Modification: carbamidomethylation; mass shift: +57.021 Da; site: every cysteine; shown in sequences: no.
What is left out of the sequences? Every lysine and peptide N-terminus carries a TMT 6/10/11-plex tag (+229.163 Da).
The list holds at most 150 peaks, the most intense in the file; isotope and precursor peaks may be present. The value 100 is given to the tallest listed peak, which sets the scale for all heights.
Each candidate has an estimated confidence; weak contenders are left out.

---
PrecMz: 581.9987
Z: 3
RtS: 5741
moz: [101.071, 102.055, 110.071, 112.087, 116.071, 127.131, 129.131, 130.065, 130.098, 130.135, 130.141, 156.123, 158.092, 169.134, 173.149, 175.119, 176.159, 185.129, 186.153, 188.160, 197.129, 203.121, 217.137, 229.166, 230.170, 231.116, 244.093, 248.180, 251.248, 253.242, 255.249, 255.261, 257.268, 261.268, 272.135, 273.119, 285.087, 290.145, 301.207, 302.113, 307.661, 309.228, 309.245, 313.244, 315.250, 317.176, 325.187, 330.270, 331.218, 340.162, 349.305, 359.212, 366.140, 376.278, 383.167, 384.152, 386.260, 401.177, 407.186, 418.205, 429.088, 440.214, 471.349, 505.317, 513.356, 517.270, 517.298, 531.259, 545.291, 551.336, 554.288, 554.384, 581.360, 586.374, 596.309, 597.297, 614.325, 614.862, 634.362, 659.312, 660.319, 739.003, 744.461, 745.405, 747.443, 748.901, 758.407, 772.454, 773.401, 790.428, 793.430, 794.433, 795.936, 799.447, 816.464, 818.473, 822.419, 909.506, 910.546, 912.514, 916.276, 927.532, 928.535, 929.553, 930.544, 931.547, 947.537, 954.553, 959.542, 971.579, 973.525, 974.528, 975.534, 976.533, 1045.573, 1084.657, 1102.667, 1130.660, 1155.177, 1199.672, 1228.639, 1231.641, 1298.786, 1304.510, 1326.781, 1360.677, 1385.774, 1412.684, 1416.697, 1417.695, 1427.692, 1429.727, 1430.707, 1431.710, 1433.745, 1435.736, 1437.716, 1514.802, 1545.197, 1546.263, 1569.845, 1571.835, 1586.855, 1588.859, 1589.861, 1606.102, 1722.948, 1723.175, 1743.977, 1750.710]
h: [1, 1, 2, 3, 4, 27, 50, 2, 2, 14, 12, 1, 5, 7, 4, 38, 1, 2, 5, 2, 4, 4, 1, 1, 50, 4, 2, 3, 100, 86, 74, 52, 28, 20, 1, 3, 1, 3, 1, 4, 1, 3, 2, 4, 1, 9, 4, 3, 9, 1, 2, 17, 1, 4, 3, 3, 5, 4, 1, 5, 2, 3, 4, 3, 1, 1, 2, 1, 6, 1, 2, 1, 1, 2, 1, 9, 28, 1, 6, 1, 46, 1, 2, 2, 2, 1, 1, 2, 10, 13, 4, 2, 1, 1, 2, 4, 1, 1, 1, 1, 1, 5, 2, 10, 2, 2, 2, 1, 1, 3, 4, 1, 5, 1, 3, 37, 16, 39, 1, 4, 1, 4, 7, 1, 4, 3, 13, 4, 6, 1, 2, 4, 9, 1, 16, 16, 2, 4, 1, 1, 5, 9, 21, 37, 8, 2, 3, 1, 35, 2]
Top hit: EWDLKPVQDR (prob. 99%)
Modified residues: only the fixed ones; Calculated mass: 1742.9721 Da; Error: +1.2 ppm; Share of listed intensity explained: 41%; Residues the ladder does not order: none
Peak assignments:
101.071,immonium Q
102.055,immonium E
112.087,immonium R-NH3
127.131,reporter
129.131,reporter
130.135,reporter
130.141,reporter
158.092,y1-NH3
175.119,y1
230.170,intact tag
272.135,y2-H2O
273.119,y2-NH3
290.145,y2
325.187,int PVQ
331.218,a1
359.212,b1
401.177,y3-NH3
418.205,y3
440.214,int PVQD
517.270,y4
517.298,a2
545.291,b2
554.384,int KPV
586.374,int DLK
596.309,y5-H2O
597.297,y5-NH3
614.325,y5
660.319,b3
745.405,a4
772.454,int WDLK
773.401,b4
954.553,y6-NH3
971.579,y6
1084.657,y7
1102.667,a5
1130.660,b5
1298.786,a7
1326.781,b7
1385.774,y9
1743.977,p

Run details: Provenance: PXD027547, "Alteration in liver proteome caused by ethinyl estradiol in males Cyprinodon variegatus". Origin (species): Cyprinodon variegatus. Conditions of this sample: run type: fraction series; material: liver; sex: male; TMT mix: 5 ethinyl estradiol 100 ng/L pools and 5 solvent control (DMSO) pools; time: 7 days exposure. The digest was prepared with trypsin. Spectra were acquired on LTQ Orbitrap Elite.